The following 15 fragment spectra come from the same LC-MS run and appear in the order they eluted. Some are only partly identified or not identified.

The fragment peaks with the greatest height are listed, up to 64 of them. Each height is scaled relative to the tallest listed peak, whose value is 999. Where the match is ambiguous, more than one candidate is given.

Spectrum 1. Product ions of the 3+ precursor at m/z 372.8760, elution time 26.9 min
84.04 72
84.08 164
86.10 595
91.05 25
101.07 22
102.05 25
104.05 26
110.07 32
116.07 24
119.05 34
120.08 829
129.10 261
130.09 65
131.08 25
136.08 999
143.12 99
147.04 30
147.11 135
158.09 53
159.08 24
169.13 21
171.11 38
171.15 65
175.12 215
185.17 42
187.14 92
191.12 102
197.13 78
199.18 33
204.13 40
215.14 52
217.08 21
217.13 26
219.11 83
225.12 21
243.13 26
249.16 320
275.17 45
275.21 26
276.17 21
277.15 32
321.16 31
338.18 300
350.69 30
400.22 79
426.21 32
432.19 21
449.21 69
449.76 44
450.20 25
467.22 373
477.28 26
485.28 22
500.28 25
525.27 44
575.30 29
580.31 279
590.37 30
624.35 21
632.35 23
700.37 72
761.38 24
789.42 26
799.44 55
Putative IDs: {"FAVVGRPN(+0.98)AGK": 0.90}
Peak annotations:
ion	m/z
y1	147.11
y2	204.13
y3	275.17
y7	700.37
y7^2+	350.69
y8	799.44
y8^2+	400.22
y9^2+	449.76
y10^2+	485.28
b2	219.11
y1-18	129.10
y1-17	130.09
a2	191.12
int(GRPN(+0.98))	426.21
imm K-17	84.08
imm F	120.08

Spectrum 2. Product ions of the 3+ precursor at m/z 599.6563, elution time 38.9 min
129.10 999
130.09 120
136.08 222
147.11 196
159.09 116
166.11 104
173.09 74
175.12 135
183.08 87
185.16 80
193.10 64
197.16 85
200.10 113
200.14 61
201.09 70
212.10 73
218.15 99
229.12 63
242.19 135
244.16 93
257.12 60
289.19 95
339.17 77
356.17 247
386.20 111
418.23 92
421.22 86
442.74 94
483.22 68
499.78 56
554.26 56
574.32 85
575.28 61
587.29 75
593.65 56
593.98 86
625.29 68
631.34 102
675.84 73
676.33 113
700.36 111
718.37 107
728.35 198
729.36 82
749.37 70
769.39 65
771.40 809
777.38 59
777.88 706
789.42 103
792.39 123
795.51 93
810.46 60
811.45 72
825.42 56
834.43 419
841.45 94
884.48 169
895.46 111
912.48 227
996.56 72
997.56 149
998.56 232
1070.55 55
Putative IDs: {"KLGFNEYQLVSGERR isolated at M+1": 0.90}
Peak annotations:
ion	m/z
y1	175.12
y2^2+	166.11
y11^2+	675.84
y12^2+	749.37
y13^2+	777.88
y14^2+	834.43
b2	242.19
y5-17	587.29
y14-18^2+	825.42
parent-17^3+	593.65
imm Y	136.08
parent-17^3+ isotope	593.98

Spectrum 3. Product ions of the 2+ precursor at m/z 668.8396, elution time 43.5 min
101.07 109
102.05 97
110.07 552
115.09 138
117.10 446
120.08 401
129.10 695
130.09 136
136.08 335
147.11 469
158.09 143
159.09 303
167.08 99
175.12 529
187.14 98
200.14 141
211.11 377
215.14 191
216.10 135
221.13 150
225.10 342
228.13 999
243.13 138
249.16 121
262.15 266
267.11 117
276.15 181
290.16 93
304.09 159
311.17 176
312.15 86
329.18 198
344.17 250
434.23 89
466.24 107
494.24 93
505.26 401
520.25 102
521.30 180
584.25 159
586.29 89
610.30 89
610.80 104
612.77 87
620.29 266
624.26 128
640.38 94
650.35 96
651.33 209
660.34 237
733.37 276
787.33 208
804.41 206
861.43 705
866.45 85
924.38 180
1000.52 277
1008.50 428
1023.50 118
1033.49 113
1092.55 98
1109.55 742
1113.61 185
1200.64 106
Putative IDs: no peptide assigned

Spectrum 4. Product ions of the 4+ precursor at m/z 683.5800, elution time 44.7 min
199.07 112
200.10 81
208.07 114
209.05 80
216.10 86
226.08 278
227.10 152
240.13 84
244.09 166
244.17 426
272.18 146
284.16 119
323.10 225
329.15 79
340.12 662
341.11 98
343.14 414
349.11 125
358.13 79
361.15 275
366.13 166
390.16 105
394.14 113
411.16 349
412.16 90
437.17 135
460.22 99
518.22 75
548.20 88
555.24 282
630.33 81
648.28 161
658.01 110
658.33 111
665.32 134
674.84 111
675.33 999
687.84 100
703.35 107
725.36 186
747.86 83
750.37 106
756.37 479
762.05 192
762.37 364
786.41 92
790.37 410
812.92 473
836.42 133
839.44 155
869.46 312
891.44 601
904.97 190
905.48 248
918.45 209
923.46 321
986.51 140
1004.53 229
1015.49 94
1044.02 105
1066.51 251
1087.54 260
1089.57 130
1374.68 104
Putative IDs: {"ENNAQSDYAIIHNTLQKDPTNSEK isolated at M+1": 0.98}
Peak annotations:
ion	m/z
y6	675.33
y8	918.45
y12	1374.68
y12^2+	687.84
y13^2+	756.37
y14^2+	812.92
y15^2+	869.46
y16^2+	904.97
y17^2+	986.51
y17^3+	658.01
y18^2+	1044.02
y19^2+	1087.54
y19^3+	725.36
b2	244.09
b3	358.13
y13-17^2+	747.86
b2-18	226.08
b3-18	340.12
b3-17	341.11
b4-18	411.16
a2	216.10
int(AQ)	200.10
y16^2+ isotope	905.48

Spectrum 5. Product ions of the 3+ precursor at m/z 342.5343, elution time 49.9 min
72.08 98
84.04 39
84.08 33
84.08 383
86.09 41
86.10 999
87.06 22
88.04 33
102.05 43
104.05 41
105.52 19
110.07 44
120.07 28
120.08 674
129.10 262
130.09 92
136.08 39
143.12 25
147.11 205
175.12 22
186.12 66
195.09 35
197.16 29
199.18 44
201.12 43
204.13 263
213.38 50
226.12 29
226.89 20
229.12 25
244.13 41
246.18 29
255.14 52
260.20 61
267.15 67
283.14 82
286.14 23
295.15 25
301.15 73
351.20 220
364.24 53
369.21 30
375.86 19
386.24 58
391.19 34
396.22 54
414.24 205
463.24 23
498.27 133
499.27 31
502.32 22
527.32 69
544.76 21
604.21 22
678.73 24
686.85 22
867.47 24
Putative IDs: {"KGDLLFFGK isolated at M+1": 0.99}
Peak annotations:
ion	m/z
y1	147.11
y2	204.13
y3	351.20
y4	498.27
b2	186.12
b3	301.15
b4	414.24
b5	527.32
y1-18	129.10
y1-17	130.09
b3-18	283.14
b4-18	396.22
a4	386.24
int(FF-28)	267.15
int(GDL)	286.14
int(FF)	295.15
imm K-17	84.08
imm L/I	86.10
imm D	88.04
imm F	120.08

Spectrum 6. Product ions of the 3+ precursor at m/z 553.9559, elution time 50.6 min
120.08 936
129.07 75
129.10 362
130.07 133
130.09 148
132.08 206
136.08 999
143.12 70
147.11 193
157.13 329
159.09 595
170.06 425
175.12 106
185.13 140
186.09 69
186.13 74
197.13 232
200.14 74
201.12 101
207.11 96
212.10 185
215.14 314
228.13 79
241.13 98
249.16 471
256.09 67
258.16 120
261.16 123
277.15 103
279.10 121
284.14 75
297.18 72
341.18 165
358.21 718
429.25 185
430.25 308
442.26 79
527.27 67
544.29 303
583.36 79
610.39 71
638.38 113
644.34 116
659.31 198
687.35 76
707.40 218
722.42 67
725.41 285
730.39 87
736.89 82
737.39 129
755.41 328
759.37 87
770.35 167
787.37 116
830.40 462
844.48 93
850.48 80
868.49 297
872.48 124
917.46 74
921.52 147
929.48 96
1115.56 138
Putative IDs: {"WVRPVSFQDWPNK isolated at M+1": 0.99}
Peak annotations:
ion	m/z
y1	147.11
y2	261.16
y3	358.21
y4	544.29
y5	659.31
y6	787.37
y11^2+	687.35
y12^2+	736.89
b3	442.26
b5	638.38
b6	725.41
b7	872.48
b9	1115.56
y1-18	129.10
y1-17	130.09
y3-17	341.18
y6-17	770.35
b6-18	707.40
a2	258.16
a7	844.48
imm F	120.08
imm W	159.09
y12^2+ isotope	737.39

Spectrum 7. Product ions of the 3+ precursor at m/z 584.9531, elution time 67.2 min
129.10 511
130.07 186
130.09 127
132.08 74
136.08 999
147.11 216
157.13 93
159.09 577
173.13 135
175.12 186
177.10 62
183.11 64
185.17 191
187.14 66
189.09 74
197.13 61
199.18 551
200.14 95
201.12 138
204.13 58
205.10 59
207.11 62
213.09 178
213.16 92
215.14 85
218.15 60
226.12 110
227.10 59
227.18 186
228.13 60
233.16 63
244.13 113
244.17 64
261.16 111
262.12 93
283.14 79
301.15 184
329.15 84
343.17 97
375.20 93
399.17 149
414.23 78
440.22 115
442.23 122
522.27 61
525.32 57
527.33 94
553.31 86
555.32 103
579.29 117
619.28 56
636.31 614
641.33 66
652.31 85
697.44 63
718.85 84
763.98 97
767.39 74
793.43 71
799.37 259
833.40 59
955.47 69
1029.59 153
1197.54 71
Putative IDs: {"IIGDGVPDWYGGFNNK isolated at M+1": 0.99}
Peak annotations:
ion	m/z
y1	147.11
y2	261.16
y3	375.20
y4	522.27
y5	579.29
y6	636.31
y7	799.37
y10	1197.54
b2	227.18
b6	555.32
b8	767.39
y1-18	129.10
y1-17	130.09
y2-17	244.13
y6-17	619.28
a2	199.18
int(GF-28)	177.10
int(VP)	197.13
int(GF)	205.10
int(PD)	213.09
int(FN)	262.12
int(GDGV)	329.15
int(PDW)	399.17
imm Y	136.08
imm W	159.09

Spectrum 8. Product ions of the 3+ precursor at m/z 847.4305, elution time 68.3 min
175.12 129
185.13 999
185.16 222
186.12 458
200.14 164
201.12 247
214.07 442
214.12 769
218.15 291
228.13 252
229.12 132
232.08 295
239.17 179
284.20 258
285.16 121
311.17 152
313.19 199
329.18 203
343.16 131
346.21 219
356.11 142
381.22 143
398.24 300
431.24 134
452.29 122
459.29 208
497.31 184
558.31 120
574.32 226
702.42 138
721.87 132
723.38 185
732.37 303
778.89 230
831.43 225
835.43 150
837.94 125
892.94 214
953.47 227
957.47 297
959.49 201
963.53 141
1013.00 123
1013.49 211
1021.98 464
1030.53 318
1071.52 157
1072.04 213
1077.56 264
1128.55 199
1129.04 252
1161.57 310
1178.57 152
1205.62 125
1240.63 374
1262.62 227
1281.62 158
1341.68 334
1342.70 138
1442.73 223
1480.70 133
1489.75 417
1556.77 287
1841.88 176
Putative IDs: {"ALVNVEEDINTTYNNFKDIQAK isolated at M+1": 0.99}
Peak annotations:
ion	m/z
y2	218.15
y3	346.21
y4	459.29
y5	574.32
y6	702.42
y8	963.53
y9	1077.56
y10	1240.63
y11	1341.68
y12	1442.73
y12^2+	721.87
y13	1556.77
y13^2+	778.89
y14^2+	835.43
y15^2+	892.94
y16^2+	957.47
y17^2+	1021.98
y18^2+	1071.52
y19^2+	1128.55
b2	185.13
b3	284.20
b4	398.24
b5	497.31
b20^2+	1161.57
y2-18	200.14
y2-17	201.12
y3-17	329.18
y17-18^2+	1013.00
y17-17^2+	1013.49
b4-17	381.22
b12-18	1281.62
int(VN-28)	186.12
int(VN)	214.12
int(IN)	228.13
int(VE)	229.12
int(VNV)	313.19
int(NVE)	343.16

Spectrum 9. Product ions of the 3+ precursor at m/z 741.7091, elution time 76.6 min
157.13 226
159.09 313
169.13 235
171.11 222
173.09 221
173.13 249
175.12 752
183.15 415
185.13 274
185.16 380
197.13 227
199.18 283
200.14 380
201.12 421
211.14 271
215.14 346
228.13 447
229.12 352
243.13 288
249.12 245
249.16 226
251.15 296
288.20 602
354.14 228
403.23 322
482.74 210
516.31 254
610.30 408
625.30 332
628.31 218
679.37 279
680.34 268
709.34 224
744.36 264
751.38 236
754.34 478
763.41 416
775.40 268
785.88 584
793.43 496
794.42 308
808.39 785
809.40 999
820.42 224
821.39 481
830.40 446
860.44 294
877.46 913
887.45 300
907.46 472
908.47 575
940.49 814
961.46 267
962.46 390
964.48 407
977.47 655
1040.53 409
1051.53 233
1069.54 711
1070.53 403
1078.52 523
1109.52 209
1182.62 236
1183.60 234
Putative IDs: {"LHMVEPLGYLEFNYLVER isolated at M+1": 0.70, "none of these": 0.30}
Peak annotations:
ion	m/z
y1	175.12
y3	403.23
y4	516.31
y5	679.37
y6	793.43
y7	940.49
y8	1069.54
y9	1182.62
b2	251.15
b5	610.30
b8	877.46
b9	1040.53
y6-18	775.40
y8-18	1051.53

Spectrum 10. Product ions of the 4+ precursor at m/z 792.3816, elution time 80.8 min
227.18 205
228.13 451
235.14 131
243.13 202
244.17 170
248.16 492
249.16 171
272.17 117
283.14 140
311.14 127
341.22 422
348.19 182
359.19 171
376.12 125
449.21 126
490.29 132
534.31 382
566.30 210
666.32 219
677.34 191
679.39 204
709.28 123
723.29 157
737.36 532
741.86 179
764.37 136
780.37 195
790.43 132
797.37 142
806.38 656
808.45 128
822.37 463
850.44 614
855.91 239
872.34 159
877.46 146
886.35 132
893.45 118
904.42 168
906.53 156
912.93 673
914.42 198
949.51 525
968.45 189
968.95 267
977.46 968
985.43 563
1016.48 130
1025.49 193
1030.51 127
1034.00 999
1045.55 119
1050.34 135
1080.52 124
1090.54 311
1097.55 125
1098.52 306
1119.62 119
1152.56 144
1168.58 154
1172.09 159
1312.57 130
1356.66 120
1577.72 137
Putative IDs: {"IAYVDMEYILENVEEYRDATEQLETK isolated at M+2": 0.90}
Peak annotations:
ion	m/z
y2	248.16
y4	490.29
y11^2+	677.34
y12^2+	741.86
y13^2+	806.38
y14^2+	855.91
y15^2+	912.93
y16^2+	977.46
y17^2+	1034.00
y18^2+	1090.54
b3	348.19
b7	822.37
b8	985.43
b9	1098.52
y3-18	359.19
y9-18	1016.48
y13-18^2+	797.37
y15-17^2+	904.42
y16-18^2+	968.45
y16-17^2+	968.95
y17-17^2+	1025.49
b9-18	1080.52
int(IL)	227.18
int(LE)	243.13
int(DME)	376.12
int(AYVD)	449.21

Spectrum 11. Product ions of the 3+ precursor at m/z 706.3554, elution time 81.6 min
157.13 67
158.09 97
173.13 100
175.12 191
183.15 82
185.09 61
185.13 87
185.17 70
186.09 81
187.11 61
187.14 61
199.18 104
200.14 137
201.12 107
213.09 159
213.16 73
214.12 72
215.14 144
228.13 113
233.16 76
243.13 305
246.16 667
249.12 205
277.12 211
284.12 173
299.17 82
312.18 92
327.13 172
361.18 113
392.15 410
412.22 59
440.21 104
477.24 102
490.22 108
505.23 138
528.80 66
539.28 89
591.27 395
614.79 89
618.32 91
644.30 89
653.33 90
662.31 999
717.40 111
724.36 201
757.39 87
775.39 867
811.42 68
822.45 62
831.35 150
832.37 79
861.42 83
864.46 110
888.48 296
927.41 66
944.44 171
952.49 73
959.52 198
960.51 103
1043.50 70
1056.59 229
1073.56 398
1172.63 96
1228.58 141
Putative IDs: {"FEDLPDNLVNALIATEDAR isolated at M+1": 0.99}
Peak annotations:
ion	m/z
y1	175.12
y2	246.16
y3	361.18
y4	490.22
y5	591.27
y6	662.31
y7	775.39
y8	888.48
y9	959.52
y10	1073.56
y11	1172.63
b2	277.12
b3	392.15
b4	505.23
b7	831.35
b8	944.44
b9	1043.50
b11	1228.58
y1-17	158.09
y6-18	644.30
y7-18	757.39
b8-17	927.41
a2	249.12
a4	477.24
int(AL-28)	157.13
int(PD-28)	185.09
int(AL)	185.13
int(LV-28)	185.17
int(NL-28)	200.14
int(PD)	213.09
int(LV)	213.16
int(VN)	214.12
int(NL)	228.13
int(NAL)	299.17
int(PDN)	327.13
int(LPDN)	440.21
int(PDNLV)	539.28
int(PDNLVN)	653.33

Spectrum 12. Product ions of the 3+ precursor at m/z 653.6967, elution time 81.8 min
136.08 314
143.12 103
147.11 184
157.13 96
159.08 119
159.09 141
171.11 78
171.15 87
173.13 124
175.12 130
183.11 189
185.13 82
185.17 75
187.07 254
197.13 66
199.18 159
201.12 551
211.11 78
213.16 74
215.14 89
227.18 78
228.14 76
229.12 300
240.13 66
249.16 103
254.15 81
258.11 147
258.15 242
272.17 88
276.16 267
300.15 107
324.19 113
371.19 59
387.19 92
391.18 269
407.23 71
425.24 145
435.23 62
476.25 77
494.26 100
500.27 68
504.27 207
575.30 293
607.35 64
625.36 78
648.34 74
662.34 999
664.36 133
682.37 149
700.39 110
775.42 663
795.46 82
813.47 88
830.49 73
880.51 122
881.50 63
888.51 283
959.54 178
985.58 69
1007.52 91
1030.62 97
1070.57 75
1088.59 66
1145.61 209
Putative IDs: {"EVLTSLGIGEALISALDEK isolated at M+1": 0.99}
Peak annotations:
ion	m/z
y1	147.11
y2	276.16
y3	391.18
y4	504.27
y5	575.30
y6	662.34
y7	775.42
y8	888.51
y9	959.54
y10	1088.59
y11	1145.61
b2	229.12
b7	700.39
b8	813.47
b11	1070.57
y2-18	258.15
b2-18	211.11
b3-18	324.19
b4-18	425.24
b6-18	625.36
b7-18	682.37
b8-18	795.46
a2	201.12
int(LG-28)	143.12
int(AL-28)	157.13
int(SA)	159.08
int(LG)	171.11
int(AL)	185.13
int(VL-28)	185.17
int(GE)	187.07
int(LT-18)	197.13
int(LI-28)	199.18
int(VL)	213.16
int(LT)	215.14
int(LI)	227.18
int(GIG)	228.14
int(GEA)	258.11
int(IGE)	300.15
int(IGEA)	371.19
int(SALD)	387.19

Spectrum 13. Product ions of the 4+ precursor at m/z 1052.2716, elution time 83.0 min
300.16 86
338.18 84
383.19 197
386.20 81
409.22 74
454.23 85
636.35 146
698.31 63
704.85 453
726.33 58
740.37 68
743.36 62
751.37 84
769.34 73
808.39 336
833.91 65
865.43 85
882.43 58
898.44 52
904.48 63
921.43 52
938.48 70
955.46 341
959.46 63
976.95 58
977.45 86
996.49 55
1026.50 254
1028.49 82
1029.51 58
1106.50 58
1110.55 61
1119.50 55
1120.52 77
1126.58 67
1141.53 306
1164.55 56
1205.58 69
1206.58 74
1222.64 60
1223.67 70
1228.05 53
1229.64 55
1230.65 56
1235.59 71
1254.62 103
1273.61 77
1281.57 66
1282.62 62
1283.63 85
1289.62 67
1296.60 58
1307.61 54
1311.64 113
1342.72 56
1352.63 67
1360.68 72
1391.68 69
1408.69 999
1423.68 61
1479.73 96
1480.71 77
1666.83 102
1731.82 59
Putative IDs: {"GNITEDLSFEVTSTN(+0.98)SFLKNEITALAPGIDAFGDNIAYR isolated at M+1": 0.45, "GNITEDLSFEVTSTNSFLKN(+0.98)EITALAPGIDAFGDNIAYR isolated at M+1": 0.35, "GNITEDLSFEVTSTNSFLKNEITALAPGIDAFGDNIAYR isolated at M+2": 0.10}
Peak annotations (first sequence):
ion	m/z
y2	338.18
y3	409.22
y5	636.35
y6	751.37
y7	808.39
y8	955.46
y9	1026.50
y10	1141.53
y11	1254.62
y12	1311.64
y13	1408.69
y13^2+	704.85
y14	1479.73
y14^2+	740.37
b4	386.20
b7	743.36
b9	977.45
b10	1106.50
b11	1205.58
b21^2+	1164.55
y13-17	1391.68
b7-17	726.33
int(IDA)	300.16
int(PGID)	383.19
int(PGIDA)	454.23
b11 isotope	1206.58

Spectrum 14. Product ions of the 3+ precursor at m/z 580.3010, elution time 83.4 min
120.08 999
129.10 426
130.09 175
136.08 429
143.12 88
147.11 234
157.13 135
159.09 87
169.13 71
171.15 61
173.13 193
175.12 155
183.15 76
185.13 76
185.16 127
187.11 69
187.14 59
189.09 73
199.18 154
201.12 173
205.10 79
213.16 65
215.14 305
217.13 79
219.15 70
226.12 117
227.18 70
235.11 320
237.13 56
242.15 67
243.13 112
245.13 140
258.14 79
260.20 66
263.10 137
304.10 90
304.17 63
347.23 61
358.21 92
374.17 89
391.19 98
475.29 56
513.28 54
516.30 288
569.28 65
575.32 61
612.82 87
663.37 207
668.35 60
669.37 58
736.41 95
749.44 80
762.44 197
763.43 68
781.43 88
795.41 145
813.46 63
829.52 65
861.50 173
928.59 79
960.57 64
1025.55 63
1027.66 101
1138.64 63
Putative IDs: {"DFEGDITVVVFPMLR isolated at M+1": 0.99}
Peak annotations:
ion	m/z
y1	175.12
y4	516.30
y5	663.37
y6	762.44
y7	861.50
y8	960.57
b2	263.10
a2	235.11
imm F	120.08

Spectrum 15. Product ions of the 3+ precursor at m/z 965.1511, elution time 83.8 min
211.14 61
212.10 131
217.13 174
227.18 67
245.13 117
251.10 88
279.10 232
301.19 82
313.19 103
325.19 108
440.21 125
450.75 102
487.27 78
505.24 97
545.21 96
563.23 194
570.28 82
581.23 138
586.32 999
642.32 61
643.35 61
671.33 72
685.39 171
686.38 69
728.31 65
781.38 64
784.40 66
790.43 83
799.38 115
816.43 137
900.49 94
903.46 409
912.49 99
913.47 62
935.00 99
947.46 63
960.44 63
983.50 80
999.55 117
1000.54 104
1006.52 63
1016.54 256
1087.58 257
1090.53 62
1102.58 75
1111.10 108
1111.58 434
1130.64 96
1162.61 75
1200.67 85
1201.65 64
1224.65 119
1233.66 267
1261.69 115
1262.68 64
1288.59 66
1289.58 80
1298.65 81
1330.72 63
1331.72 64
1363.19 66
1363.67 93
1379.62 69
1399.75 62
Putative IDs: {"GTSFGMPTEIETQLAQLAISMVPNIDK isolated at M+2": 0.60, "GTSFGMPTEIETQ(+0.98)LAQLAISMVPNIDK isolated at M+1": 0.15, "GTSFGMPTEIETQLAQ(+0.98)LAISMVPNIDK isolated at M+1": 0.10}
Peak annotations (first sequence):
ion	m/z
y5	586.32
y6	685.39
y7	816.43
y8	903.46
y9	1016.54
y10	1087.58
y11	1200.67
y13	1399.75
b6	581.23
b13	1379.62
b6-18	563.23
int(QLA)	313.19
int(PNI)	325.19
int(PNID)	440.21
int(PTEIE)	570.28
int(PTEIET)	671.33

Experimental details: Sample organism: Maribacter sp. MAR_2009_72. Sample conditions: strain: MAR_2009_72 (DSM 29384); material: cells; medium: HaHa_100V with 0.3 g/L casamino acids; treatment: galactose; dose: 2 g/L; time: harvest at OD600 0.25. The protein sample was treated with trypsin for digestion. Fragmentation by HCD; spectra measured on Q Exactive HF.